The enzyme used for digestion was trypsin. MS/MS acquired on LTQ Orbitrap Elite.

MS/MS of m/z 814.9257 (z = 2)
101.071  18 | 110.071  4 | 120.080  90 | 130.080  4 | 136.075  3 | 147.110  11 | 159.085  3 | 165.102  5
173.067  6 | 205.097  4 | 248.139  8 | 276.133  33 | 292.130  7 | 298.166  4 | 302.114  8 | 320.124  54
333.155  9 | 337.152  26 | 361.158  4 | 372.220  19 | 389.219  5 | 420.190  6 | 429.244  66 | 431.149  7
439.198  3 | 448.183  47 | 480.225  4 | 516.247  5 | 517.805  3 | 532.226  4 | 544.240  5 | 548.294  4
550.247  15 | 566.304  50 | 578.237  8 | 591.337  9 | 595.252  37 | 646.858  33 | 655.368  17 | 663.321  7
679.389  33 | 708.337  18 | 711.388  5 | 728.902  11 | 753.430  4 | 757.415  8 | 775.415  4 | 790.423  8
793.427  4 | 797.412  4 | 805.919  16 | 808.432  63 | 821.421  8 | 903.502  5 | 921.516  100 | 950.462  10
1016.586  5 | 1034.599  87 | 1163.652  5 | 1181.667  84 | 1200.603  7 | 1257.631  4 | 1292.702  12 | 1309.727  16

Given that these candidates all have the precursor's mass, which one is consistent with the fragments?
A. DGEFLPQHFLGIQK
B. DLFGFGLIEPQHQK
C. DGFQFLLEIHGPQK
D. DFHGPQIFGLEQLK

DGFQFLLEIHGPQK, listed as C. For the b and y ions, the match counts are 3 for A, 2 for B, 22 for C and 2 for D.

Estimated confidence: 0.99
Annotation:
| m/z | ion |
|---|---|
| 101.071 | immonium Q |
| 110.071 | immonium H |
| 120.080 | immonium F |
| 205.097 | int GF |
| 248.139 | int FQ-CO |
| 276.133 | int FQ |
| 292.130 | a3 |
| 302.114 | b3-H2O |
| 320.124 | b3 |
| 333.155 | int GFQ |
| 372.220 | y3 |
| 389.219 | int QFL |
| 420.190 | a4 |
| 429.244 | y4 |
| 448.183 | b4 |
| 480.225 | int GFQF |
| 517.805 | y9++ |
| 566.304 | y5 |
| 591.337 | y10++ |
| 595.252 | b5 |
| 646.858 | y11-NH3++ |
| 655.368 | y11++ |
| 679.389 | y6 |
| 708.337 | b6 |
| 728.902 | y12++ |
| 757.415 | y13++ |
| 790.423 | y7-H2O |
| 793.427 | a7 |
| 805.919 | parent-H2O++ |
| 808.432 | y7 |
| 821.421 | b7 |
| 903.502 | y8-H2O |
| 921.516 | y8 |
| 950.462 | b8 |
| 1016.586 | y9-H2O |
| 1034.599 | y9 |
| 1163.652 | y10-H2O |
| 1181.667 | y10 |
| 1200.603 | b10 |
| 1257.631 | b11 |
| 1292.702 | y11-NH3 |
| 1309.727 | y11 |